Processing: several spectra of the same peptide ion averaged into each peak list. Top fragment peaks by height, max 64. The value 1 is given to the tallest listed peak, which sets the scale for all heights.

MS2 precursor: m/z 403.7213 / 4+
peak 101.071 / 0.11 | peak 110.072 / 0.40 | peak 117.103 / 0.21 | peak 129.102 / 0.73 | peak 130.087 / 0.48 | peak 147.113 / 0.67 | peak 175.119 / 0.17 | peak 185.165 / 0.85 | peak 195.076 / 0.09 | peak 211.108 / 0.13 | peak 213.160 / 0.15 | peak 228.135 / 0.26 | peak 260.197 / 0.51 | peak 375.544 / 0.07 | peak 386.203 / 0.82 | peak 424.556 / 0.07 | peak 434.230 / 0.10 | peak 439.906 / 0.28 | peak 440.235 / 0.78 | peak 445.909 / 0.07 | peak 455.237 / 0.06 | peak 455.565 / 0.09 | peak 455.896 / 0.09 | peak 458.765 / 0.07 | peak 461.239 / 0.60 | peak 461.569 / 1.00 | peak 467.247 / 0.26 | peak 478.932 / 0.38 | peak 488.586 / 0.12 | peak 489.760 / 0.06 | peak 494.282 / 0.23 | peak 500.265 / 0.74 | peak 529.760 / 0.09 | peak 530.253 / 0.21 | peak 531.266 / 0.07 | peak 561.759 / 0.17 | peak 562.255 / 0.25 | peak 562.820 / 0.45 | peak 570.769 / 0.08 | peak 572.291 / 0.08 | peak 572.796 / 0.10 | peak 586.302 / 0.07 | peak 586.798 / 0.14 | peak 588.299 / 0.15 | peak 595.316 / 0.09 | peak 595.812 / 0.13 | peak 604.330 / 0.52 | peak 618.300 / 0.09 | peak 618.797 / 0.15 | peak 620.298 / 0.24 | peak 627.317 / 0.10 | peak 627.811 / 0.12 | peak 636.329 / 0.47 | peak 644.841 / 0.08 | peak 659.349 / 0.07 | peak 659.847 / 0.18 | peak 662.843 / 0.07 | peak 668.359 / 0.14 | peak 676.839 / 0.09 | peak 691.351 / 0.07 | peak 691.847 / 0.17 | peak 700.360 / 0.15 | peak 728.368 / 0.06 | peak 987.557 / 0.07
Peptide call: IVQM[Oxidation]HANKREEIK
Chance of being right: 99%
Close rivals: none
Bond coverage: 8 of 12; Protein's organism: Escherichia coli
Ions assigned:
peak 101.071 / 0.11 immonium Q | peak 110.072 / 0.40 immonium H | peak 117.103 / 0.21 ? | peak 129.102 / 0.73 y1-H2O+ | peak 130.087 / 0.48 y1-NH3+ | peak 147.113 / 0.67 y1+ | peak 175.119 / 0.17 ? | peak 185.165 / 0.85 a2+ | peak 195.076 / 0.09 ? | peak 211.108 / 0.13 ? | peak 213.160 / 0.15 b2+ | peak 228.135 / 0.26 int. VQ | peak 260.197 / 0.51 y2+ | peak 375.544 / 0.07 y9+++ | peak 386.203 / 0.82 ? | peak 424.556 / 0.07 y10+++ | peak 434.230 / 0.10 ? | peak 439.906 / 0.28 ? | peak 440.235 / 0.78 ? | peak 445.909 / 0.07 ? | peak 455.237 / 0.06 ? | peak 455.565 / 0.09 ? | peak 455.896 / 0.09 ? | peak 458.765 / 0.07 y7++ | peak 461.239 / 0.60 b8-NH3++ | peak 461.569 / 1.00 ? | peak 467.247 / 0.26 y11+++ | peak 478.932 / 0.38 ? | peak 488.586 / 0.12 ? | peak 489.760 / 0.06 ? | peak 494.282 / 0.23 y8++ | peak 500.265 / 0.74 y12+++ | peak 529.760 / 0.09 ? | peak 530.253 / 0.21 ? | peak 531.266 / 0.07 ? | peak 561.759 / 0.17 ? | peak 562.255 / 0.25 ? | peak 562.820 / 0.45 ? | peak 570.769 / 0.08 ? | peak 572.291 / 0.08 ? | peak 572.796 / 0.10 ? | peak 586.302 / 0.07 ? | peak 586.798 / 0.14 ? | peak 588.299 / 0.15 ? | peak 595.316 / 0.09 ? | peak 595.812 / 0.13 ? | peak 604.330 / 0.52 y10-CH4SO++ | peak 618.300 / 0.09 ? | peak 618.797 / 0.15 ? | peak 620.298 / 0.24 ? | peak 627.317 / 0.10 ? | peak 627.811 / 0.12 y10-NH3++ | peak 636.329 / 0.47 y10++ | peak 644.841 / 0.08 ? | peak 659.349 / 0.07 ? | peak 659.847 / 0.18 ? | peak 662.843 / 0.07 ? | peak 668.359 / 0.14 y11-CH4SO++ | peak 676.839 / 0.09 b11++ | peak 691.351 / 0.07 y11-H2O++ | peak 691.847 / 0.17 y11-NH3++ | peak 700.360 / 0.15 y11++ | peak 728.368 / 0.06 ? | peak 987.557 / 0.07 y8+

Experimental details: The sample was taken from Escherichia coli. The fragments were produced by HCD.